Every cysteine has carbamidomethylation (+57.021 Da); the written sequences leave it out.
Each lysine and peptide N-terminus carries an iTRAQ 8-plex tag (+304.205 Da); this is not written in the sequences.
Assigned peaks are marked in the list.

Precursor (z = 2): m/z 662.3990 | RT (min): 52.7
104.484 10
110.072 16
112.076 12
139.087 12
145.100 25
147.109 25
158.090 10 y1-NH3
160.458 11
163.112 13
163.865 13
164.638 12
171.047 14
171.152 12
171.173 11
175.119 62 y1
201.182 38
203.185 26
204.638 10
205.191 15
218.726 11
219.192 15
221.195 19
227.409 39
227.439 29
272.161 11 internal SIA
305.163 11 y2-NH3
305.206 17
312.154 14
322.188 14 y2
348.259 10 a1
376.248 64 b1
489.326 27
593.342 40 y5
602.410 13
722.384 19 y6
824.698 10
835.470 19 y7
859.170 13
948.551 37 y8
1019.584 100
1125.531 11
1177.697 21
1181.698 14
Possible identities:
- AILESIAFR: 0.99
Mods: only the fixed ones
Chemical formula: C54[13C]7H102N15[15N]O16
Precursor mass error: -2.3 ppm
Backbone bonds with an ion: 6 of 8
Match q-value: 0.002
From protein: Glycerol kinase 5 (GK5, A0A452F1V9)
Protein positions: 414-422
Species: Capra hircus

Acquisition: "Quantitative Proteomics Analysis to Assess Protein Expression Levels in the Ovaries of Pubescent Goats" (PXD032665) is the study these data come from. Species: Capra hircus. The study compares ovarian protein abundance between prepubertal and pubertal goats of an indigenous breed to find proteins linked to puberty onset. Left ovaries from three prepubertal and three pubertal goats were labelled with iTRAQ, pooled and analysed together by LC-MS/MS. Sample details: strain: Anhui white goat; material: ovary; itraq mix: prepubertal and pubertal ovaries. Enzymatic digestion was performed using trypsin. Run on Q Exactive HF.